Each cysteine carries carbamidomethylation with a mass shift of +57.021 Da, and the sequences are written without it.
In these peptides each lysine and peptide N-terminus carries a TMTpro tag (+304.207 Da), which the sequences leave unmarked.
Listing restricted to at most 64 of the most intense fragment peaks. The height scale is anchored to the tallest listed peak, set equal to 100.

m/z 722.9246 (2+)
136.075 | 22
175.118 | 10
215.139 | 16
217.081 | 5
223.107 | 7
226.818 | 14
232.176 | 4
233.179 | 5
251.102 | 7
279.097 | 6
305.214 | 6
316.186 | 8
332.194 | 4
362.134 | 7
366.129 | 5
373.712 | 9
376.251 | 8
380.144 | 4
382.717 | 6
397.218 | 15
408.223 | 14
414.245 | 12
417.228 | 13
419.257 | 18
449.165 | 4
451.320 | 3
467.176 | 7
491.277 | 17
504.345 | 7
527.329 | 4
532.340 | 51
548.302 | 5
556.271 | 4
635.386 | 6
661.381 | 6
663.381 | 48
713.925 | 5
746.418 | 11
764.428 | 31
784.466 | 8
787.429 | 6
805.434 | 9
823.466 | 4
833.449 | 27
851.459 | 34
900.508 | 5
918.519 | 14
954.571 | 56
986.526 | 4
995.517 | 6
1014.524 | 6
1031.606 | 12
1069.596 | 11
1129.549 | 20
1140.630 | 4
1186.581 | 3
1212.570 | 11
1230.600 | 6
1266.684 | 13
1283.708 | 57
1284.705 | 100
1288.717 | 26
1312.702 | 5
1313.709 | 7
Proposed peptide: ADGIGSLLPAAR (confidence 0.99)
Mass error: -1.6 ppm
Matched intensity: 24%
Annotated peaks: 954.57 [y10+], 491.28 [b2+], 397.22 [y4-NH3+], 918.52 [b7+], 414.25 [y4+], 1031.61 [b8+], 1069.60 [y11+], 175.12 [y1+], 805.43 [b6+], 784.47 [y8+], 376.25 [b1+], 661.38 [b4+], 305.21 [tag ion], 787.43 [b6-H2O+], 548.30 [b3+], 713.93 [precursor-H2O++], 900.51 [b7-H2O+], 527.33 [y5+]

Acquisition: Proteins were digested with trypsin. Source instrument: Orbitrap Fusion Lumos.